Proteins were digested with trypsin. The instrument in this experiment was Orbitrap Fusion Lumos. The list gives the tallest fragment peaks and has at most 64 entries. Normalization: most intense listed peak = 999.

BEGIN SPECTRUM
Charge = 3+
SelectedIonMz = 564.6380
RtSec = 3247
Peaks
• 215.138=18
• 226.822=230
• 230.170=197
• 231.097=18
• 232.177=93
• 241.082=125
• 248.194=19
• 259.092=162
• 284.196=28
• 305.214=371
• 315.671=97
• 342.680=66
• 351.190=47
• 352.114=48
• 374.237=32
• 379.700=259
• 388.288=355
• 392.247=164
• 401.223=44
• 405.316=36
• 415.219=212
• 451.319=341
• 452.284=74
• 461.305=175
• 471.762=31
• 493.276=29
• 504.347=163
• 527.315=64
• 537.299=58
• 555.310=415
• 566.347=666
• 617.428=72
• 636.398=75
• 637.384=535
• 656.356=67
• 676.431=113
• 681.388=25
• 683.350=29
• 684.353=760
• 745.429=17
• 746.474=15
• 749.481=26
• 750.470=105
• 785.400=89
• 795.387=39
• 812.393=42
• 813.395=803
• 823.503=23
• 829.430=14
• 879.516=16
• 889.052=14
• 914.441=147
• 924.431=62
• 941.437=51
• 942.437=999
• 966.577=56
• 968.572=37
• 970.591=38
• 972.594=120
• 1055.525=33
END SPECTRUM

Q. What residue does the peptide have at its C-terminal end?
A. D, aspartate.

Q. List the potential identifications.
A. [TMTpro]-SYEEELAK[TMTpro]D (99%)

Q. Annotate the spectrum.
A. y2 = 566.347, y3 = 637.384, y4 = 750.470, y5 = 879.516, b1 = 392.247, b2 = 555.310, b3 = 684.353, b4 = 813.395, b5 = 942.437, b6 = 1055.525, b2-H2O = 537.299, b4-H2O = 795.387, b5-H2O = 924.431, a2 = 527.315, a3 = 656.356, a4 = 785.400, a5 = 914.441, int(EE-CO) = 231.097, int(EE-H2O) = 241.082, int(EE) = 259.092, int(AK[TMTpro]) = 504.347, int(LAK[TMTpro]) = 617.428, int(ELAK[TMTpro]) = 746.474, whole tag = 305.214

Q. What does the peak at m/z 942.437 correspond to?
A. mz=942.437; ion=b5; description=the first 5 residues (SYEEE), charge 1+

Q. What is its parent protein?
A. Maltose/maltodextrin-binding periplasmic protein (malE, P0AEX9, Escherichia coli), residues 332 to 340.

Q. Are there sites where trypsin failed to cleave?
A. Yes: after K8 (1 in all).

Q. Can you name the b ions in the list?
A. b1, b2, b3, b4, b5 and b6.